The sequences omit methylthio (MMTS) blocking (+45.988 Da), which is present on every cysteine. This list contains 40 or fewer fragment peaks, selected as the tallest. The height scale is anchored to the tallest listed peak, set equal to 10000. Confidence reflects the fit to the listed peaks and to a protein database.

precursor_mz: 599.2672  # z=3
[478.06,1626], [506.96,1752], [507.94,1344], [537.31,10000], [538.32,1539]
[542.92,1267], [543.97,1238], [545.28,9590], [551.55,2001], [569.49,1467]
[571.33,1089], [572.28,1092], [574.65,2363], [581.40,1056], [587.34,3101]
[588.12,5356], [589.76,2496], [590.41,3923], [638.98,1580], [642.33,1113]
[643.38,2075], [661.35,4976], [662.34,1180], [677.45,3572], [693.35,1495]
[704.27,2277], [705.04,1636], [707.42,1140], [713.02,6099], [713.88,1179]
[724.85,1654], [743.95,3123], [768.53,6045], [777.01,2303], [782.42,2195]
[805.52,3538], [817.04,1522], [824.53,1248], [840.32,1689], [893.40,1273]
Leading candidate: WGQAGSAFCEAASLHSK
P(correct): 0.99
Could also be: none in contention
Calculated monoisotopic mass: 1794.7818 Da
Share of listed intensity explained: 31%
Backbone bonds with an ion: 8 of 16
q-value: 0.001
Protein's organism: Bemisia tabaci
Residues whose order the peaks leave open: G5-S6, A7-C9, E10-A11, S13-K17
Peak annotations: 478.06 is b9++; 537.31 is y16+++; 571.33 is y5; 587.34 is b6; 642.33 is y6; 677.45 is y13++; 713.02 is y14++; 777.01 is y15++; 805.52 is y16++ or b8

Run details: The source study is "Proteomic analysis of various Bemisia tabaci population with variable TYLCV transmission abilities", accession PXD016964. Organism: Bemisia tabaci. Recorded for this sample: material: whole adult insects; medium: cotton seedlings. Digested with trypsin. The experiment used LTQ Orbitrap Velos as its mass spectrometer. Fragments were measured at unit resolution, so match them within 0.5 m/z.